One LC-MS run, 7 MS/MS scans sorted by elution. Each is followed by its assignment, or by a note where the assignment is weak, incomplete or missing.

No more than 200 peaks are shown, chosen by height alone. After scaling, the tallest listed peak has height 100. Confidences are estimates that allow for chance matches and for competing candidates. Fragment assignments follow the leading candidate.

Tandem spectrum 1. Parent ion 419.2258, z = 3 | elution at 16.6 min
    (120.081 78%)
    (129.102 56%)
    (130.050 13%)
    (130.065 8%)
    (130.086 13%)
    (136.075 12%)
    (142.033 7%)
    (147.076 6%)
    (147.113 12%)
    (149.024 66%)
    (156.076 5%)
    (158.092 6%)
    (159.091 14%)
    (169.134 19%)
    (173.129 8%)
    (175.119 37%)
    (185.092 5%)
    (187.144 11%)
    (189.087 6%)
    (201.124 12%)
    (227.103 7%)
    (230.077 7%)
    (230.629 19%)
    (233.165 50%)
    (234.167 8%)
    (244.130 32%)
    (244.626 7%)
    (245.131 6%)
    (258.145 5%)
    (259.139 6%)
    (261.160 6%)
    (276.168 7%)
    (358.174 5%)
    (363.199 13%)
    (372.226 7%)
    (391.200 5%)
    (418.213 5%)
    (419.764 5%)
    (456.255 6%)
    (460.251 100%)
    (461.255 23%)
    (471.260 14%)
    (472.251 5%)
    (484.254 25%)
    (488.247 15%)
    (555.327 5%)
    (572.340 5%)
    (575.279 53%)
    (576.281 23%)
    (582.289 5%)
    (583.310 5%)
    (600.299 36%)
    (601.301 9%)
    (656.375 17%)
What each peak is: 460.251: y4+; 175.119: y1+; 600.299: b5+; 244.130: b2+; 461.255: y4+ isotope; 230.629: y4++; 656.375: y6+; 471.260: b4+; 363.199: y3+; 601.301: b5+ isotope; 276.168: y2+; 227.103: b2-NH3+; 158.092: y1-NH3+; 245.131: b2+ isotope; 259.139: y2-NH3+; 582.289: b5-H2O+; 358.174: b3+
Proposed sequence: KN(+0.98)NLEPVPSTR (95%)
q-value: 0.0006
Source protein: Villin-1 (Vil1, Q62468)
Stretches of unproven order: K1-N2, P6-V7

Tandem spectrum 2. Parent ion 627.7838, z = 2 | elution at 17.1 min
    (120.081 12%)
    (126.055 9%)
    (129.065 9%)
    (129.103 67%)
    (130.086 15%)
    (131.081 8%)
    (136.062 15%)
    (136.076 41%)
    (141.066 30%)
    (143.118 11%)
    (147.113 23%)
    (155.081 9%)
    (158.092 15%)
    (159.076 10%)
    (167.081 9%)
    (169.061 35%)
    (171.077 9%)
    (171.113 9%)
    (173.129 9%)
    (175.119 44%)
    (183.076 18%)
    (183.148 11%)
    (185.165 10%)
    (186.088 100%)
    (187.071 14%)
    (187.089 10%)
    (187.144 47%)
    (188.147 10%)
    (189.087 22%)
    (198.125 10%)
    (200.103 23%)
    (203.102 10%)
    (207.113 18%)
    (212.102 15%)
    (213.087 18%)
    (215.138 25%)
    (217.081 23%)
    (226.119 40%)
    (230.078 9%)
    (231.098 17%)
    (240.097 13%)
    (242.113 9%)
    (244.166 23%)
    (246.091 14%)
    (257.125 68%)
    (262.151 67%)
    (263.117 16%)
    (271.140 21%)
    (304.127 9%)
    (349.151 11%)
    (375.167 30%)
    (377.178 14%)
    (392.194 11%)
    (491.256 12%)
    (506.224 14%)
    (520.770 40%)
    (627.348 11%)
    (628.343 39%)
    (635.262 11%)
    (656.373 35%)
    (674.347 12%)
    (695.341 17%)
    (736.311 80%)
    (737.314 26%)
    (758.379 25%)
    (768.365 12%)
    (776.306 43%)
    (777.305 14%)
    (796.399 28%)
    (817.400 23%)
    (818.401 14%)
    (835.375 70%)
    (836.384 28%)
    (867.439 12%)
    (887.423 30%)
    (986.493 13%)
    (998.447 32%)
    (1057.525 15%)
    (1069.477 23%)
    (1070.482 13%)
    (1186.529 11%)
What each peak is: 186.088: b2+; 736.311: y6+; 835.375: y7+; 257.125: b3+; 262.151: y2+; 175.119: y1+; 136.076: imm Y; 169.061: b2-NH3+; 998.447: y8+; 836.384: y7+ isotope; 737.314: y6+ isotope; 1069.477: y9+; 158.092: a2+; 506.224: y4+; 377.178: y3+; 1070.482: y9+ isotope; 240.097: b3-NH3+; 635.262: y5+; 349.151: NAY internal; 187.089: b2+ isotope
Proposed sequence: ANAYVTEEDSR (99%)
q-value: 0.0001
Source protein: Serine hydrolase BPHL (Bphl, Q8R164)
Stretches of unproven order: A1-N2

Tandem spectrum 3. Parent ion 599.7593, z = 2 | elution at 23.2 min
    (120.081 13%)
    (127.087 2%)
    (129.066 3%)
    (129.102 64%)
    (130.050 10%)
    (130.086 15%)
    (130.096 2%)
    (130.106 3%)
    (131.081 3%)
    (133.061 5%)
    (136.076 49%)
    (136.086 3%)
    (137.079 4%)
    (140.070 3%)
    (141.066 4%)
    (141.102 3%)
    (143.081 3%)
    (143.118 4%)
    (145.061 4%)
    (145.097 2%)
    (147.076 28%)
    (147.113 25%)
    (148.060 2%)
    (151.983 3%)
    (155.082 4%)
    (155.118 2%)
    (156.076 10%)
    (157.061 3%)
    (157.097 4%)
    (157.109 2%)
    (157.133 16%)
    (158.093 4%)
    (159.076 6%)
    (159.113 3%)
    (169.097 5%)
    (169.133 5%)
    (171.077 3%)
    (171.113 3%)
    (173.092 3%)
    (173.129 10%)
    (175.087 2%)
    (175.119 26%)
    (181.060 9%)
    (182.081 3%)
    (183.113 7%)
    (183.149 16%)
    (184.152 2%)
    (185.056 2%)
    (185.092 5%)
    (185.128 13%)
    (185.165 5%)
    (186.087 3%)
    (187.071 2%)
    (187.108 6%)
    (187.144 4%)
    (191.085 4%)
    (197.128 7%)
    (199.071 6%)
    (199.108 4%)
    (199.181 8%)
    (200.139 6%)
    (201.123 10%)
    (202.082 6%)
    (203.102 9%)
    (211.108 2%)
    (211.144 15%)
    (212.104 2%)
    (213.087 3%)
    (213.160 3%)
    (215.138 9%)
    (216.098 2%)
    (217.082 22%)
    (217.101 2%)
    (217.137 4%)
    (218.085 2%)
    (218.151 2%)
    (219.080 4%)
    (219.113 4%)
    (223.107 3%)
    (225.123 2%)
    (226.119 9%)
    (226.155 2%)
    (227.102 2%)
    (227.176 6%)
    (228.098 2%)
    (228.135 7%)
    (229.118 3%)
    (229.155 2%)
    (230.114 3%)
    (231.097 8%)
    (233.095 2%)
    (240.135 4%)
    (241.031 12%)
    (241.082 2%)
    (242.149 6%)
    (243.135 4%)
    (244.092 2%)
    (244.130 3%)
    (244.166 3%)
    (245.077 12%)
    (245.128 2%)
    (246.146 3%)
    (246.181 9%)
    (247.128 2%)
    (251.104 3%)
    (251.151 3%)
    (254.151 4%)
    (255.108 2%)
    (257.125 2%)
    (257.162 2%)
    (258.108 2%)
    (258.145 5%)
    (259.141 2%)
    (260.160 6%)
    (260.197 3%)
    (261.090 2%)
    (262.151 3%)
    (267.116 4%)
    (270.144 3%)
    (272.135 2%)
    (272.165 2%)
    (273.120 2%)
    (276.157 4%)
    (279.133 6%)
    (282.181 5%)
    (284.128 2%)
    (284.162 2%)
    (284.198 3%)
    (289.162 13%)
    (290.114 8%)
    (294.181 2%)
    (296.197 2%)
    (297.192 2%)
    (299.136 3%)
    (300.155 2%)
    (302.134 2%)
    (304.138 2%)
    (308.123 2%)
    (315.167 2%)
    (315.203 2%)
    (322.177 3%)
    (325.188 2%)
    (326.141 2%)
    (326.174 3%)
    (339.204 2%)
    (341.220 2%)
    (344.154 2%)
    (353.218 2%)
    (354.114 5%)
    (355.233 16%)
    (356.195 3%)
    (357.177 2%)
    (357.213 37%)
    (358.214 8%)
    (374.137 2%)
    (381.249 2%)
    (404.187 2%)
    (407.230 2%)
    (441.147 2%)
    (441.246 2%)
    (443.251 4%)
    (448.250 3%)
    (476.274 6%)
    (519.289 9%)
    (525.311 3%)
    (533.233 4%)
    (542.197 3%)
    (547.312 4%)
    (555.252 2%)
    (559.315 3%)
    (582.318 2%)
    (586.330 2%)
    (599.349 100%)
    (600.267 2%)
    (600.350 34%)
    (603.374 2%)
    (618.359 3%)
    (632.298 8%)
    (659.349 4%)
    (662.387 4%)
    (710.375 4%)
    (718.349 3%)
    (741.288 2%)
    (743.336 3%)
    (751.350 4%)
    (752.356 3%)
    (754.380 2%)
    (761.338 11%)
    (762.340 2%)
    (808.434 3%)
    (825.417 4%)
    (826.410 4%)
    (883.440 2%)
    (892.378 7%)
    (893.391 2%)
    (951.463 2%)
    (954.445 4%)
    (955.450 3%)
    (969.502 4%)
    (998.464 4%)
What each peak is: 129.102: y1-H2O+; 136.076: imm Y; 357.213: y3-H2O+; 147.113: y1+; 217.082: a2+; 130.086: y1-NH3+; 245.077: b2+; 246.181: y2+; 358.214: y3-H2O+ isotope; 476.274: y4+; 825.417: y7+; 710.375: y6+; 954.445: y8+; 137.079: imm Y isotope; 547.312: y5+; 533.233: y9-H2O++; 955.450: y8+ isotope; 229.155: y2-NH3+; 302.134: ATE internal; 218.085: a2+ isotope
Proposed sequence: DEEDYATEVK (99%)
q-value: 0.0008
Source protein: Protein disulfide-isomerase A4 (Pdia4, P08003)
Stretches of unproven order: D1-E2, T7-E8

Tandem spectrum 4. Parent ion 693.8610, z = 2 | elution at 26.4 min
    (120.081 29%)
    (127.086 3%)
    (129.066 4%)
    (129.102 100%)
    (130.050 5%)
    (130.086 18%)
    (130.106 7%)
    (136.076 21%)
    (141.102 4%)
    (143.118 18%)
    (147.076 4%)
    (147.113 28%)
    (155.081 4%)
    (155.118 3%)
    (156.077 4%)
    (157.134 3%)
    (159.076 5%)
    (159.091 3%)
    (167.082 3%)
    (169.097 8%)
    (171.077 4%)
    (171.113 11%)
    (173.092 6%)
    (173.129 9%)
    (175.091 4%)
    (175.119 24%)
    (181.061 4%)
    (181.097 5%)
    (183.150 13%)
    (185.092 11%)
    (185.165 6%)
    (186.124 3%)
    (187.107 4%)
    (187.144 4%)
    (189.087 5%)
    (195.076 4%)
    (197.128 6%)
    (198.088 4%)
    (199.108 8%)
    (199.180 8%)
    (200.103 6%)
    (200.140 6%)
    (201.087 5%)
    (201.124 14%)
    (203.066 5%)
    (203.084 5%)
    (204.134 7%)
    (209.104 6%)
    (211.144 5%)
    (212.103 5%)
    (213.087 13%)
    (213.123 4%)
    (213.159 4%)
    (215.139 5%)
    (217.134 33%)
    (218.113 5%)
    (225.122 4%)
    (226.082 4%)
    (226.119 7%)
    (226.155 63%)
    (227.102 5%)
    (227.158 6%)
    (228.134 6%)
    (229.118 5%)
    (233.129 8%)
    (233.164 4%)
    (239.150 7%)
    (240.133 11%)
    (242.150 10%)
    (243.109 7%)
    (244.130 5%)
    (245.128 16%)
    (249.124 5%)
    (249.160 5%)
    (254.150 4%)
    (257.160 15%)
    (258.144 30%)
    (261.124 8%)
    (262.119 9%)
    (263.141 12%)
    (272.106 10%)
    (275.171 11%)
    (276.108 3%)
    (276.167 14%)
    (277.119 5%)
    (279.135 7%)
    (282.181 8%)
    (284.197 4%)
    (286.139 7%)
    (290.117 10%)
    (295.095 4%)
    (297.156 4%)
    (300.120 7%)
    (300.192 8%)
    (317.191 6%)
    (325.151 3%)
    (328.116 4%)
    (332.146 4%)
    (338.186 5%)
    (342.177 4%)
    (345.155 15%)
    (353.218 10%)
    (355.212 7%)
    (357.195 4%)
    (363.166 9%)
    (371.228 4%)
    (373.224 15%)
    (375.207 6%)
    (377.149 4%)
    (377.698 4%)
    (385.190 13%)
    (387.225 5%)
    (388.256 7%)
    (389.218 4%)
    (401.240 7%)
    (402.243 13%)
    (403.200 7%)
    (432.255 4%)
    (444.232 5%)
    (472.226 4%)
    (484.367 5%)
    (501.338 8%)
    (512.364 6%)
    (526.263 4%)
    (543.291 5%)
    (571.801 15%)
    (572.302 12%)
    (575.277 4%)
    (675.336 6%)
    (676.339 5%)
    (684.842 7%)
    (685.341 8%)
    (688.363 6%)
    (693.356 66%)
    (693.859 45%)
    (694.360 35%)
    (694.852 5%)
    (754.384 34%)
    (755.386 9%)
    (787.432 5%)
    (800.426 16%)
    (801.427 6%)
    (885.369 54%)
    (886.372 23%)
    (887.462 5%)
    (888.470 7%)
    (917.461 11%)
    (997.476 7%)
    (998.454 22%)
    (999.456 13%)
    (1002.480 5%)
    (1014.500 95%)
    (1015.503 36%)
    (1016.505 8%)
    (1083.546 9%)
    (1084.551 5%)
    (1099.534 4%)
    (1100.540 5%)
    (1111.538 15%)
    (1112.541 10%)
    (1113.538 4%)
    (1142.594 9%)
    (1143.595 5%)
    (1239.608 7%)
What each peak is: 1014.500: y9+; 693.859: precursor++; 1015.503: y9+ isotope; 694.360: precursor++ isotope; 754.384: y7+; 217.134: a2+; 120.081: imm F; 175.119: y1+; 136.076: imm Y; 245.128: b2+; 571.801: y10++; 373.224: b3+; 572.302: y10++ isotope; 755.386: y7+ isotope; 1142.594: y10+; 1016.505: y9+ 2nd isotope; 997.476: y9-NH3+; 355.212: b3-H2O+; 317.191: y3+; 543.291: y5+; 1143.595: y10+ isotope; 526.263: y5-NH3+; 389.218: KPY internal; 377.698: y7++
Proposed sequence: FPKPYPNPEAAR (99%)
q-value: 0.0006
Source protein: Cytochrome c1, heme protein, mitochondrial (Cyc1, Q9D0M3)
Stretches of unproven order: F1-P2, P4-Y5, P6-N7, P8-E9

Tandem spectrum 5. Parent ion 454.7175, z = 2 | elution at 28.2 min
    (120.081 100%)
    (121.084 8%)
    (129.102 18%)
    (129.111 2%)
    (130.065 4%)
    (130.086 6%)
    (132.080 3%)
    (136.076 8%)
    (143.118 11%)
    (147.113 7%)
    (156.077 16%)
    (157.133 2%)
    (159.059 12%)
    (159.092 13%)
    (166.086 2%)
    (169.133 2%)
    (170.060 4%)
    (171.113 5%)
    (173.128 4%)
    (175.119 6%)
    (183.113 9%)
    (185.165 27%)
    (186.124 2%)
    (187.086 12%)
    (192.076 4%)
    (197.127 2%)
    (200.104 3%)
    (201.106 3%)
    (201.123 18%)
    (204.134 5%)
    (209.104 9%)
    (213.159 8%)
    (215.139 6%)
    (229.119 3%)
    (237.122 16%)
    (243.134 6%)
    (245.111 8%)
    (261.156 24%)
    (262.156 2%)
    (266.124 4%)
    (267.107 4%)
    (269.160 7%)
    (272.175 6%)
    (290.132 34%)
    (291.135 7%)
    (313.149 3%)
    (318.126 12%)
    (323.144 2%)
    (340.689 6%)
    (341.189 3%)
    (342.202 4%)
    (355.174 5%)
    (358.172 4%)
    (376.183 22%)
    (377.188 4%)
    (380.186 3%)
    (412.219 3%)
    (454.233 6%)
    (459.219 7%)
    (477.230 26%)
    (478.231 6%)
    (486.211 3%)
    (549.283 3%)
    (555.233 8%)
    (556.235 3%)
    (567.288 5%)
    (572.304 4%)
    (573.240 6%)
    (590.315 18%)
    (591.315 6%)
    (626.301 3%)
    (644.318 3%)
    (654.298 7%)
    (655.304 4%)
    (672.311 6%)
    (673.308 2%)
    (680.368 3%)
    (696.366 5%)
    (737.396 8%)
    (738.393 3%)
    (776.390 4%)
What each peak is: 120.081: imm F; 237.122: y2+; 209.104: b2+; 555.233: b6-H2O+; 136.076: imm Y; 121.084: imm F isotope; 654.298: b7-H2O+; 573.240: b6+; 672.311: b7+; 266.124: b3+; 655.304: b7-H2O+ isotope; 644.318: a7+; 556.235: b6-H2O+ isotope; 486.211: b5+; 323.144: b4+
Proposed sequence: AHGGYSVFA (85%)
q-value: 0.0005
Source protein: ATP synthase F(1) complex catalytic subunit beta, mitochondrial (Atp5f1b, P56480)
Stretches of unproven order: A1-H2, F8-A9

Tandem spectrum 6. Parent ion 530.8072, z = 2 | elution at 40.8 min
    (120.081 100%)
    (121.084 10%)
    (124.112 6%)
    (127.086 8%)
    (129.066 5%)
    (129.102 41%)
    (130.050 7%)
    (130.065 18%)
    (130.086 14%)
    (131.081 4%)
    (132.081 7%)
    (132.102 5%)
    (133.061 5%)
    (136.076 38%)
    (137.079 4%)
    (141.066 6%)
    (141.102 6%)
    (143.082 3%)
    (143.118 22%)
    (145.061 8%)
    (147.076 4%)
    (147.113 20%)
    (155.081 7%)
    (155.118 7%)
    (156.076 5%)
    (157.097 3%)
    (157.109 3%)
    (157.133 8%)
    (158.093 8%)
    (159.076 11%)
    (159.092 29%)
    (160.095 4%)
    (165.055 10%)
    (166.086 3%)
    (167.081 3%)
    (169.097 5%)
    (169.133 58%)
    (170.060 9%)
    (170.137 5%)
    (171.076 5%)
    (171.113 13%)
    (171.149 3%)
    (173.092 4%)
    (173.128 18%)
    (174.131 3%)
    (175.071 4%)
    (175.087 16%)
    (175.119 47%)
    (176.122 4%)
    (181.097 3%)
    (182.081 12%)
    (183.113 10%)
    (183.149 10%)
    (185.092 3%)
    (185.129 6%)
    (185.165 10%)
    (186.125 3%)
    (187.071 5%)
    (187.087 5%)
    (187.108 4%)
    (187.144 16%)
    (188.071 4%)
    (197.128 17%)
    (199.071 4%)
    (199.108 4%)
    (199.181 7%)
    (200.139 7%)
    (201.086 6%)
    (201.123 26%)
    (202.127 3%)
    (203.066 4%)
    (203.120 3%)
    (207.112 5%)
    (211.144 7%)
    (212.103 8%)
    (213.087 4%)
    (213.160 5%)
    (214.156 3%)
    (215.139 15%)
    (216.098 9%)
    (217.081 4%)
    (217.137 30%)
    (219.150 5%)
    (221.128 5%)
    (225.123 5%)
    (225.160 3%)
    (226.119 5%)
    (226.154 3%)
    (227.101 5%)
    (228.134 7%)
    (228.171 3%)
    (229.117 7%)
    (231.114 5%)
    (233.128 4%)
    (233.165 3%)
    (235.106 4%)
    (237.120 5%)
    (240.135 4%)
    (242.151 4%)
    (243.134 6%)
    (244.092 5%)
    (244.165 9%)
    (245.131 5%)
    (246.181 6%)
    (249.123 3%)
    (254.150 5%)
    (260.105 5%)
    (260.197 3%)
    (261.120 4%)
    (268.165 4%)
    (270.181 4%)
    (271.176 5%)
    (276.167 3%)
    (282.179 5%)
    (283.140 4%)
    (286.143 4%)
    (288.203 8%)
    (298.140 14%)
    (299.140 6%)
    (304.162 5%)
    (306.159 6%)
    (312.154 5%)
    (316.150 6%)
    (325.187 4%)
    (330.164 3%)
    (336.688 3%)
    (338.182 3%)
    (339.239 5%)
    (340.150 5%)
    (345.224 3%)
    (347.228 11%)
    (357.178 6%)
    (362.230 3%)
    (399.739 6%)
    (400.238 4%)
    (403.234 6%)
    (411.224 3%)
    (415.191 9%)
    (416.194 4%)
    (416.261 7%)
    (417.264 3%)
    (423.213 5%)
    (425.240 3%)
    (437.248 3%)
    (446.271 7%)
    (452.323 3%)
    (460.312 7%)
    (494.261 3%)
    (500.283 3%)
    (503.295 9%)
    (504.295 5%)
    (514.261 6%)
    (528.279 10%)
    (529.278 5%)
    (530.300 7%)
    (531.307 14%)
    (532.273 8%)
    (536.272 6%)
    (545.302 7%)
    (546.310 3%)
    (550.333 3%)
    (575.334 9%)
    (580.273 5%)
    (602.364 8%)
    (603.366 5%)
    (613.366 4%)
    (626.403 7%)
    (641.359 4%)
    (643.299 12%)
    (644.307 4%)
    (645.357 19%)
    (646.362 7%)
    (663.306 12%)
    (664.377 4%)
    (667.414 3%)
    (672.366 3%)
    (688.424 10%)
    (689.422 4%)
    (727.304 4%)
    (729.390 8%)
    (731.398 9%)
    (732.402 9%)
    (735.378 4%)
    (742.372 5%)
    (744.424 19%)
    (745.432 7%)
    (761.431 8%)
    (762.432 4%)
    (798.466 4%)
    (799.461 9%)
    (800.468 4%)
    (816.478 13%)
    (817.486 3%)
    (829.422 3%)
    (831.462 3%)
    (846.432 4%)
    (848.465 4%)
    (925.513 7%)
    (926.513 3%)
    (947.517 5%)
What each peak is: 129.102: y1-H2O+; 217.137: a2+; 147.113: y1+; 130.086: y1-NH3+; 816.478: y7+; 347.228: y3+; 688.424: y6+; 799.461: y7-NH3+; 575.334: y5+; 460.312: y4+; 246.181: y2+; 399.739: y7-H2O++; 245.131: b2+; 947.517: y8+; 400.238: y7-H2O++ isotope; 800.468: y7-NH3+ isotope; 689.422: y6+ isotope; 798.466: y7-H2O+; 817.486: y7+ isotope; 228.171: y2-H2O+
Proposed sequence: LMQLDITVK (90%)
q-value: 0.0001
Source protein: NADH dehydrogenase [ubiquinone] 1 alpha subcomplex subunit 6 (Ndufa6, Q9CQZ5)
Stretches of unproven order: none

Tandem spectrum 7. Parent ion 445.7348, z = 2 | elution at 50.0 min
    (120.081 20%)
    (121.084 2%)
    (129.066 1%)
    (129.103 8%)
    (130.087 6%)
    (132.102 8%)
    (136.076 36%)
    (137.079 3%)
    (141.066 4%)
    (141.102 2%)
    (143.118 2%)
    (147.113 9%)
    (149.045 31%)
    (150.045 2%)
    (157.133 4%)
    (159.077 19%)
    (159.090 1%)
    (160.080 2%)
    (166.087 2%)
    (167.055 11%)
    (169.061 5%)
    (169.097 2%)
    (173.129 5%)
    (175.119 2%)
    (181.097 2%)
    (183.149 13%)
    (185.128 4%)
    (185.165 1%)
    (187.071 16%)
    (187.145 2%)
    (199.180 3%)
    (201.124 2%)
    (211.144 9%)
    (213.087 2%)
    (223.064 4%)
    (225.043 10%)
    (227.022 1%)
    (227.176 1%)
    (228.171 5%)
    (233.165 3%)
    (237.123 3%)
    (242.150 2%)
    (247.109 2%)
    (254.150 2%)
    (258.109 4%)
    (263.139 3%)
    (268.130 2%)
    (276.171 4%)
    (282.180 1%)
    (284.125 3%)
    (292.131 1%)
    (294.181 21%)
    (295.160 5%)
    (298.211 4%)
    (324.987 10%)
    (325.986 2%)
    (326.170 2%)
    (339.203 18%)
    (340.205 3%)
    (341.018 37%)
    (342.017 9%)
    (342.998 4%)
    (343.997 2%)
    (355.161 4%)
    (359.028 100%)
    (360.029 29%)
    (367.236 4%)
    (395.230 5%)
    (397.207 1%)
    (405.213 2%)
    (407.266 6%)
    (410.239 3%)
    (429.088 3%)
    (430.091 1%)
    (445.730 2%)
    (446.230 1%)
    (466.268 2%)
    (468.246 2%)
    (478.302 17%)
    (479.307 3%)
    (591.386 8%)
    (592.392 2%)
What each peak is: 294.181: y2+; 120.081: imm F; 339.203: b4+; 147.113: y1+; 129.103: y1-H2O+; 130.087: y1-NH3+; 185.128: b2+; 276.171: y2-H2O+; 157.133: a2+; 340.205: b4+ isotope; 405.213: y3-H2O+; 242.150: b3+; 468.246: b5+; 121.084: imm F isotope
Proposed sequence: ALGPEEFK (75%)

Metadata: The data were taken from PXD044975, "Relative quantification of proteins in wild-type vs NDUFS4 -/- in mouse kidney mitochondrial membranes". This sample is of Mus musculus origin. Kidney mitochondrial membranes (20 µg) digested with trypsin in 0.5% deoxycholate for 48 h; deoxycholate removed by ethyl acetate extraction; nano C18 reverse-phase LC, 84 min gradient; Q Exactive Plus, HCD top-10 DDA, label-free. Sample details: material: kidney mitochondrial membranes; genotype: Ndufs4 knockout (-/-); health: Leigh syndrome model; time: age 4-5 weeks. Digestion enzyme: trypsin. Fragmentation: HCD.